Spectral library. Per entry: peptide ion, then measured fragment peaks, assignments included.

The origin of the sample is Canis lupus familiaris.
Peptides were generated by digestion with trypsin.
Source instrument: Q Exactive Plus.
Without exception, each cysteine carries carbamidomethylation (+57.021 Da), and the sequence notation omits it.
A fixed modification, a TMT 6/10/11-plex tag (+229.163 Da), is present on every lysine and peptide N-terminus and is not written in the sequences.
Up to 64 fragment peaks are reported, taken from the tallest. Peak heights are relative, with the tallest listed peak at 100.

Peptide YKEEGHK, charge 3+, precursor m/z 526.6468
1269.681 7
1267.682 9
1264.652 4
1263.666 8
1261.665 6
828.439 4 y5
712.408 46
710.904 53
710.402 31
709.866 11
709.361 7
703.395 6
702.900 4
701.886 5
701.372 4
679.898 7
675.383 7
674.888 6
610.837 7
601.830 8 b6²⁺
601.334 4
593.351 5 y6²⁺
587.837 7
570.357 11 y3
550.858 5
550.355 4
533.305 4 b5²⁺
529.765 5
520.640 4 parent-H2O³⁺
515.268 4
513.333 6 y2
505.310 4
504.792 8 b4²⁺
494.280 31
493.342 6
489.359 12
473.329 5
453.600 7
440.271 7 b3²⁺
393.233 4 b1
386.260 5
376.276 47 y1
360.199 9
330.271 5
313.713 5
313.244 5
230.170 100 tag ion
217.082 12
189.087 20
188.160 8
176.160 7
175.156 4
175.119 16
173.150 7
171.077 7
159.133 5
158.136 6
156.123 7
155.126 5
154.050 6
133.043 5
120.081 7
110.072 39 H immonium
102.055 11 E immonium
Confidence: confident

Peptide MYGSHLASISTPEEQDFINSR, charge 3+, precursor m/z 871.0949
1422.644 20 y12
1384.580 14
1383.574 13
1234.568 50 y10
1171.499 17
1143.517 8
1090.562 8
1088.567 9
1057.541 9
1013.924 13
1008.457 30 y8
900.515 20
879.420 9 y7
836.434 19
823.372 22
811.969 15
805.373 23 b5
804.442 16
761.213 9
760.953 26
708.361 13
668.327 40 b4
643.435 44
636.347 26 y5
617.785 8 y10²⁺
604.839 34
595.297 12
581.302 8 b3
548.337 11
538.774 25 b8²⁺
529.769 44 b8-H2O²⁺
495.255 48 b7²⁺
459.741 31 b6²⁺
445.740 11
433.296 21
403.197 85 b5²⁺
394.189 19 b5-H2O²⁺
389.201 34 int SIST
376.275 67
309.156 25
274.092 21
272.169 11
258.090 12
243.132 8
230.170 67 tag ion
230.095 9
227.101 8 int PE
213.086 11
212.103 12
204.087 39
197.128 8
197.044 9
186.075 34
175.119 27 y1
167.033 9
144.066 22
138.055 34
136.075 52 Y immonium
121.028 10
120.081 11 F immonium
115.087 9
110.072 100 H immonium
102.055 9 E immonium
101.071 15 Q immonium
Confidence: confident